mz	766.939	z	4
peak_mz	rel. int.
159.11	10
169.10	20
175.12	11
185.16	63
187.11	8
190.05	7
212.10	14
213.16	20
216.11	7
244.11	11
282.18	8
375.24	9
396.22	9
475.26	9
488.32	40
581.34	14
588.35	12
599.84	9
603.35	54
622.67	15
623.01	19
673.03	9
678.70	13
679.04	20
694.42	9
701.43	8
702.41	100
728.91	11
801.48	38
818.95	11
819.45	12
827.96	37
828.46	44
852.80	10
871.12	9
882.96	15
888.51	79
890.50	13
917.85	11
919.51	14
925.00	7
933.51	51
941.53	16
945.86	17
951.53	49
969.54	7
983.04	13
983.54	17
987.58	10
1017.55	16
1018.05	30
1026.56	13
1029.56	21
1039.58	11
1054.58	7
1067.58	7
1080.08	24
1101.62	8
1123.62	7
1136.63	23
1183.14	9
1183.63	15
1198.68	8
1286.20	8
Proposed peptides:
  VIPALNGKLTGMAFRVPTPNVSVVDLTVR - very high, 99%
PTMs: none; Chemical formula: C138H234N38O38S; Monoisotopic mass: 3063.7267 Da; Share of listed intensity explained: 55%; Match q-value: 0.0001; Neutral mass: 3063.727 Da; Residues the ladder does not order: V1-I2, P3-L5, N6-K8, G11-T18, T27-V28
Ion assignments: VS-CO internal = 159.11, PA internal = 169.10, y1 = 175.12, a2 = 185.16, VS internal = 187.11, PN internal = 212.10, b2 = 213.16, IPA internal = 282.18, y3 = 375.24, PALN internal = 396.22, y4 = 488.32, PALNGK internal = 581.34, y11^2+ = 599.84, y5 = 603.35, y6 = 702.41, y7 = 801.48, y8 = 888.51, y27^3+ = 951.53, y9 = 987.58, y19^2+ = 1029.56, b20^2+ = 1039.58, y20^2+ = 1080.08, y10 = 1101.62, b22-H2O^2+ = 1123.62, y21^2+ = 1136.63, y11 = 1198.68, y24^2+ = 1286.20

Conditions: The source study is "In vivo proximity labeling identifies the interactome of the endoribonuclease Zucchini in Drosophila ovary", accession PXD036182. Species sampled: Drosophila melanogaster. Recorded for this sample: material: ovary; genotype: transgenic Zucchini-TurboID; treatment: bait: Zucchini-TurboID; extract: streptavidin-enriched biotinylated peptides. The peptides come from proteins digested with trypsin. Precursors were fragmented using HCD; instrument: Orbitrap Eclipse.